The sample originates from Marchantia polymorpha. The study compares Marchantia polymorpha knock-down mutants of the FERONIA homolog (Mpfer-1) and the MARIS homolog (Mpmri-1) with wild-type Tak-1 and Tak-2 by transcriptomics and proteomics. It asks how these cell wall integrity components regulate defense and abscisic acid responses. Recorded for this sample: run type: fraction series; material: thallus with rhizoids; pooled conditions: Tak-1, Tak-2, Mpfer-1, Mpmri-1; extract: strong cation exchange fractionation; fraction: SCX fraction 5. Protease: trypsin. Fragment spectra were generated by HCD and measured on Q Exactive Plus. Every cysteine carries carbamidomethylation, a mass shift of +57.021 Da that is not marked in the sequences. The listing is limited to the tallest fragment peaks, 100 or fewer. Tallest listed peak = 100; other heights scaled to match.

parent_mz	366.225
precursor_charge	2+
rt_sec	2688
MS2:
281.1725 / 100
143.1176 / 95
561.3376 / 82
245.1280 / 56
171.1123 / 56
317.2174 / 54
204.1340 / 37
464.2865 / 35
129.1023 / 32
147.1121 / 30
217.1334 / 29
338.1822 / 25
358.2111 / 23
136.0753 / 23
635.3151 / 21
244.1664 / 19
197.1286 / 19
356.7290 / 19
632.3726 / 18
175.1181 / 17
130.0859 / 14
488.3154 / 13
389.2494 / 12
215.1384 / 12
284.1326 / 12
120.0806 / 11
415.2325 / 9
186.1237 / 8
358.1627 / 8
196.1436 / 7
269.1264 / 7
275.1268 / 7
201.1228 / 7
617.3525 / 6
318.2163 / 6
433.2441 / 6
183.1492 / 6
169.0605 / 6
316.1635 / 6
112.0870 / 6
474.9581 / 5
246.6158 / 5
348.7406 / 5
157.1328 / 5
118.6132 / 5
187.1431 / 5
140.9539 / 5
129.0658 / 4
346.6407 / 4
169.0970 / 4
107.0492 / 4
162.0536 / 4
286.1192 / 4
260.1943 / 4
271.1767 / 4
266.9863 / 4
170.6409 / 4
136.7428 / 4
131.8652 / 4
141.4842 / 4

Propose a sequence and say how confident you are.
VAPFLGK
Est. probability: 0.99

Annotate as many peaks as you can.
mz,ion
120.0806,imm. F
129.1023,y1-18
130.0859,y1-17
143.1176,a2
147.1121,y1
169.0970,AP internal
171.1123,b2
186.1237,y2-18
204.1340,y2
217.1334,PF-28 internal
245.1280,PF internal
281.1725,y5(2+)
316.1635,APF internal
317.2174,y3
358.2111,PFL internal
415.2325,b4
464.2865,y4
561.3376,y5
632.3726,y6

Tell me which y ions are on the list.
y1, y2, y3, y4, y5 and y6.

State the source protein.
Nicalin (AXG93_1748s1170, A0A176VKH5), residues 465 to 471.

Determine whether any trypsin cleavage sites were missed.
Zero.